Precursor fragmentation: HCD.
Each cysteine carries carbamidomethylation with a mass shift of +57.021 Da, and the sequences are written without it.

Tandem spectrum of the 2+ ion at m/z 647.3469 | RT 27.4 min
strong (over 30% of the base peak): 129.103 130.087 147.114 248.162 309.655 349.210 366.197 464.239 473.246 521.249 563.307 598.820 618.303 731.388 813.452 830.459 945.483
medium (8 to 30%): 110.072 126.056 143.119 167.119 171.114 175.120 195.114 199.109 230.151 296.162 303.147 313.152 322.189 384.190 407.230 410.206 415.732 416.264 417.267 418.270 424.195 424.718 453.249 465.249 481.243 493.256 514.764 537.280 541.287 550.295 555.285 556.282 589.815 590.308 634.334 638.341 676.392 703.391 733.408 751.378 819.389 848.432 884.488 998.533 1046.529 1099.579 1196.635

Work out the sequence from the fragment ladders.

The precursor m/z of 647.3469 at charge 2+ translates to a neutral mass of 1292.679 Da.

From a start of water plus a proton (19.018), the y ions read from the C-terminal end:
y1 147.114: +128.096 = K
y2 248.162: +101.048 = T
y3 349.210: +101.048 = T
y4 464.239: +115.029 = D
y5 563.307: +99.068 = V
y6 676.392: +113.085 = L/I
y7 813.452: +137.060 = H
y8 884.488: +71.036 = A
y9 998.533: +114.045 = N
y10 1099.579: +101.046 = T
y11 1196.635: +97.056 = P
Last y ion to whole peptide (MH+): 97.05 = P

b series | from N-terminus | start H+ (1.007):
b2 195.114: +194.107 = possibly P + P
b3 296.162: +101.048 = T
b4 410.206: +114.044 = N
b5 481.243: +71.037 = A
b6 618.303: +137.060 = H
b7 731.388: +113.085 = L/I
b8 830.459: +99.071 = V
b9 945.483: +115.024 = D
b10 1046.529: +101.046 = T
(MH+ - H2O) less the final b ion: 229.15 = a mass that would fit K + T

The spectrum is assigned to PPTNAHIVDTTK, calculated mass 1292.672 Da. Note that the steps do not separate L from I.

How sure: high
Peak labels: imm(H) (110.072), y1-H2O+ (129.103), y1-NH3+ (130.087), y1+ (147.114), a2+ (167.119), PT-CO internal (171.114), b2+ (195.114), PT internal (199.109), y2-H2O+ (230.151), y2+ (248.162), b3+ (296.162), b6++ (309.655), PTN internal (313.152), AHI internal (322.189), y3+ (349.210), b7++ (366.197), PTNA internal (384.190), y7++ (407.230), b4+ (410.206), b8++ (415.732), TNAH internal (424.195), a5+ (453.249), y4+ (464.239), HIVD internal (465.249), b9++ (473.246), b5+ (481.243), b10-H2O++ (514.764), PTNAH internal (521.249), y10-H2O++ (541.287), y10++ (550.295), y5+ (563.307), y11-H2O++ (589.815), y11-NH3++ (590.308), y11++ (598.820), b6+ (618.303), PTNAHI internal (634.334), parent-H2O++ (638.341), y6+ (676.392), a7+ (703.391), b7+ (731.388), y7+ (813.452), b8+ (830.459), y8+ (884.488), b9+ (945.483), y9+ (998.533), b10+ (1046.529), y10+ (1099.579), y11+ (1196.635)